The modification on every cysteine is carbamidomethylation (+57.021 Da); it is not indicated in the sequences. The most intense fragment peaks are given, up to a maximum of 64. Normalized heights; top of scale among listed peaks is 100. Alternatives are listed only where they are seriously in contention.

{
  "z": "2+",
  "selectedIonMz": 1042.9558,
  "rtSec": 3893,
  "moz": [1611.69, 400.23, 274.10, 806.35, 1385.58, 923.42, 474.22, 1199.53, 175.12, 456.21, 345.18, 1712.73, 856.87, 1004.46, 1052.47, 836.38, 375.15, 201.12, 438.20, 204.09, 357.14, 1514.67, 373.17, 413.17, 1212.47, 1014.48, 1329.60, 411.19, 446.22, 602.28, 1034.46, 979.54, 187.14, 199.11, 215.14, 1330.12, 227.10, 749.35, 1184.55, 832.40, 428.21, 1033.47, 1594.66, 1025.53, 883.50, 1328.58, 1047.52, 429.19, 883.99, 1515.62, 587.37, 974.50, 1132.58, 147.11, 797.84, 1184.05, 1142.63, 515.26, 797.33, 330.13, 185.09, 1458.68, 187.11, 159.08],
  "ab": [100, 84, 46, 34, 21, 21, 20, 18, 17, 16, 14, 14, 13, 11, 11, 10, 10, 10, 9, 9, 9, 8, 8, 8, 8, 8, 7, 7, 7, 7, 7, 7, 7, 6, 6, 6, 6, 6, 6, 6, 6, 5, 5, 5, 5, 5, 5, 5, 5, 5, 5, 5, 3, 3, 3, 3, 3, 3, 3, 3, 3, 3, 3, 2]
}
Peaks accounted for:
b2: 159.08
y1: 175.12
int(TP): 199.11
int(VT): 201.12
int(PE): 227.10
b3: 274.10
a4: 345.18
b4: 373.17
y3: 400.23
int(PEGE): 413.17
a5: 446.22
b5-H2O: 456.21
b5: 474.22
y4: 515.26
y5: 602.28
y6: 749.35
y14-H2O++: 797.33
y14-NH3++: 797.84
y14++: 806.35
y7: 836.38
y15++: 856.87
y8: 923.42
y9: 1052.47
y10: 1199.53
y11: 1328.58
y12: 1385.58
y14-NH3: 1594.66
y14: 1611.69
y15: 1712.73
Putative IDs:
1) TGDVTPEGEFESSFSDPQR, probability 99%
Modified residues: none; Theoretical neutral mass: 2083.8971 Da; Intensity explained: 72%; Residues the ladder does not order: T1-G2, P6-E7, P17-Q18

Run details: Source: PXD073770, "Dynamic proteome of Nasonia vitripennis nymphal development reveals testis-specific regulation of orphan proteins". Sample: Nasonia vitripennis. The proteins underwent trypsin digestion. Mass spectrometer: Q Exactive HF.